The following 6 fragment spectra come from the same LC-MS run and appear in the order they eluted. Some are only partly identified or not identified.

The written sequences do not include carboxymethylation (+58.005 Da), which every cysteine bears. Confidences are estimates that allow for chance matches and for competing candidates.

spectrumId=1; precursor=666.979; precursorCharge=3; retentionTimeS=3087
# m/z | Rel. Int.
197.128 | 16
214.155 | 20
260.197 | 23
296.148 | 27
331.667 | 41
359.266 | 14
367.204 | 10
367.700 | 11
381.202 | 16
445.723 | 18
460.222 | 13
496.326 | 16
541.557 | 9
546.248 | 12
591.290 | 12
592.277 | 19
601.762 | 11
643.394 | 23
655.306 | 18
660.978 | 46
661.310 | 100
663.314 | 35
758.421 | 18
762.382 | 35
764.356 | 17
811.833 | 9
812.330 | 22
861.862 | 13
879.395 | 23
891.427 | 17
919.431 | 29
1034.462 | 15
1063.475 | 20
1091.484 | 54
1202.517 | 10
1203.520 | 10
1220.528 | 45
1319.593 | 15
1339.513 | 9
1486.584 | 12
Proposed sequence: QLTEHAVEGDCDFHVLK
Probability correct: 0.99
Mods: only the fixed ones; Observed mass: 1997.915 Da
Fragment annotation: 214.16 -> a2, 260.20 -> y2, 296.15 -> b5-H2O++, 331.67 -> b6-H2O++, 359.27 -> y3, 381.20 -> b7-H2O++, 445.72 -> b8-H2O++, 460.22 -> y7++, 496.33 -> y4, 546.25 -> y9++, 591.29 -> b5-H2O, 592.28 -> b5-NH3, 601.76 -> y10-H2O++, 643.39 -> y5, 660.98 -> precursor-H2O+++, 661.31 -> precursor-NH3+++, 663.31 -> b6-NH3, 758.42 -> y6, 762.38 -> b7-NH3, 764.36 -> y13++, 811.83 -> b14-H2O++, 812.33 -> b14-NH3++, 861.86 -> b15-NH3++, 879.40 -> y15++, 891.43 -> b8-NH3, 919.43 -> y7, 1034.46 -> y8, 1063.48 -> b10-NH3, 1091.48 -> y9, 1202.52 -> y10-H2O, 1203.52 -> y10-H2O M+1, 1220.53 -> y10, 1319.59 -> y11, 1339.51 -> b12-NH3, 1486.58 -> b13-NH3

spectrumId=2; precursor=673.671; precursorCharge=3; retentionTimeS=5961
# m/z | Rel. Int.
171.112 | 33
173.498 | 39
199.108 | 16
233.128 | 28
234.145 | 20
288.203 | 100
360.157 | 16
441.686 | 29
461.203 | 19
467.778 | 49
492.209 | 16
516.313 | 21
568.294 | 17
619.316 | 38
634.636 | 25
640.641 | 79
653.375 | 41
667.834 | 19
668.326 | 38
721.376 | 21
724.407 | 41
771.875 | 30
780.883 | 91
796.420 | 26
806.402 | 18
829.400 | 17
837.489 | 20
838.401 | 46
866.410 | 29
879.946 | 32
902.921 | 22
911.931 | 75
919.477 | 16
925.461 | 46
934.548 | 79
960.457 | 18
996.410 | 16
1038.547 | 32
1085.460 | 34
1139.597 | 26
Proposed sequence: YPGPYSDFSAPLAHLDLR
Probability correct: 0.90
Mods: none; Observed mass: 2017.991 Da
Fragment annotation: 233.13 -> a2, 288.20 -> y2, 467.78 -> y8++, 516.31 -> y4, 619.32 -> y17+++, 653.38 -> y5, 721.38 -> y13++, 724.41 -> y6, 837.49 -> y7, 866.41 -> b16++, 879.95 -> y16++, 934.55 -> y8, 996.41 -> b9-H2O, 1085.46 -> b10

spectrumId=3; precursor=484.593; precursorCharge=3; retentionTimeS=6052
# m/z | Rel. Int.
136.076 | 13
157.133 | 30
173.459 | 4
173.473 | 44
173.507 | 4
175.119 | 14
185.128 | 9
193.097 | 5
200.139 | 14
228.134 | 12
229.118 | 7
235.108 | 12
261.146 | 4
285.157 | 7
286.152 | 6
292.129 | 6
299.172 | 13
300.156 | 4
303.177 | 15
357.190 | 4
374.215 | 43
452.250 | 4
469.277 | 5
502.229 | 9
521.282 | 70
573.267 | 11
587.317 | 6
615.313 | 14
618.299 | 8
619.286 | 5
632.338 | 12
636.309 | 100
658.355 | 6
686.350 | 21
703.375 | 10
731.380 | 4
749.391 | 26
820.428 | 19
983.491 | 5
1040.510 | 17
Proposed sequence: ALNLGYALDFAQR
Probability correct: 0.99
Mods: none; Observed mass: 1450.757 Da
Fragment annotation: 136.08 -> immonium Y, 157.13 -> a2, 175.12 -> y1, 185.13 -> b2, 200.14 -> int(LN-CO), 228.13 -> int(LN), 229.12 -> int(LD), 235.11 -> int(YA), 261.15 -> y4++, 285.16 -> int(NLG), 286.15 -> y2-NH3, 292.13 -> int(GYA), 299.17 -> b3, 300.16 -> int(ALD), 303.18 -> y2, 357.19 -> y3-NH3, 374.22 -> y3, 452.25 -> b5-NH3, 469.28 -> b5, 521.28 -> y4, 615.31 -> b6-NH3, 618.30 -> y5-H2O, 619.29 -> y5-NH3, 632.34 -> b6, 636.31 -> y5, 686.35 -> b7-NH3, 703.38 -> b7, 731.38 -> y6-H2O, 749.39 -> y6, 820.43 -> y7, 983.49 -> y8, 1040.51 -> y9

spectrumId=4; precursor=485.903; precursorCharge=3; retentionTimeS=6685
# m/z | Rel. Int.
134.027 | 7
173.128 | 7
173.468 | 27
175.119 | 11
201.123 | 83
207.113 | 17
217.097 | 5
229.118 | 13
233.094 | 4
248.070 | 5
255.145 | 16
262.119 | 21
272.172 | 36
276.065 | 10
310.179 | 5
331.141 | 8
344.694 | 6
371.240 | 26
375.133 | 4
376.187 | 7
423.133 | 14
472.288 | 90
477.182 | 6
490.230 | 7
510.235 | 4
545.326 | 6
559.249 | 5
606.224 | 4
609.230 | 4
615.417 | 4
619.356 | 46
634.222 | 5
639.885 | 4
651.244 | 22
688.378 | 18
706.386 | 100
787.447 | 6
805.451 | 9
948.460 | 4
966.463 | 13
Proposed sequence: DLFNCVSFTVPR
Probability correct: 0.99
Mods: only the fixed ones; Observed mass: 1454.687 Da
Fragment annotation: 175.12 -> y1, 201.12 -> a2, 229.12 -> b2, 248.07 -> int(NC-CO), 255.15 -> y2-NH3, 262.12 -> int(FN), 272.17 -> y2, 276.07 -> int(NC), 310.18 -> y5++, 344.69 -> y6-H2O++, 371.24 -> y3, 375.13 -> int(NCV), 376.19 -> b3, 423.13 -> int(FNC), 472.29 -> y4, 490.23 -> b4, 619.36 -> y5, 634.22 -> b5-NH3, 651.24 -> b5, 688.38 -> y6-H2O, 706.39 -> y6, 787.45 -> y7-H2O, 805.45 -> y7, 948.46 -> y8-H2O, 966.46 -> y8

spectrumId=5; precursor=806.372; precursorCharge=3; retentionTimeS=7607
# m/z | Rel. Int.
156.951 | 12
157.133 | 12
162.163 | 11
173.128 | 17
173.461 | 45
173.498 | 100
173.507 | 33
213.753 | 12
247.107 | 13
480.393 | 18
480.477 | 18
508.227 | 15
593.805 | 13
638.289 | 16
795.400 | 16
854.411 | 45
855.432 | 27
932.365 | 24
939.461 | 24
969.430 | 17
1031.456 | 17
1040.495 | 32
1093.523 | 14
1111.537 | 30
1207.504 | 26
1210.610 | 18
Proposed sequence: VSCLGVTDDGMAVATGSWDSFLK
Probability correct: 0.60
Observed mass: 2416.094 Da
Fragment annotation: 795.40 -> y6, 939.46 -> y8, 1040.50 -> y9, 1093.52 -> y10-H2O, 1111.54 -> y10, 1207.50 -> b12, 1210.61 -> y11

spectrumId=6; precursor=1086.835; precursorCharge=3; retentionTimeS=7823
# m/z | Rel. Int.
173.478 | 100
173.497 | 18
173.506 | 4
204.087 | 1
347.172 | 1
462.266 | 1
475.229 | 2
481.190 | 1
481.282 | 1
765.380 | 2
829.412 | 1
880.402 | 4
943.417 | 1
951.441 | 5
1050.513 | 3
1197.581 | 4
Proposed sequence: AGFAQPSGLSVASEDPWSCLFVADSESSTVR
Probability correct: 0.90
Mods: only the fixed ones; Observed mass: 3257.483 Da
Fragment annotation: 347.17 -> b4, 462.27 -> y4, 475.23 -> b5, 765.38 -> y7, 829.41 -> b9, 880.40 -> y8, 951.44 -> y9, 1050.51 -> y10, 1197.58 -> y11

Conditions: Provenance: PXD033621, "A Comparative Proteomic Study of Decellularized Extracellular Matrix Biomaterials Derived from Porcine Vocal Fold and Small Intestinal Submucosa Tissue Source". This sample is of Sus scrofa origin. The study compares the proteomes of decellularized extracellular matrix (dECM) biomaterials from two porcine tissue sources. Native vocal fold tissue, vocal fold dECM, and a commercial small intestinal submucosa dECM were each analysed in six runs. Experimental condition: material: vocal fold; treatment: native (not decellularized). Digest: trypsin. Instrument = Orbitrap Fusion.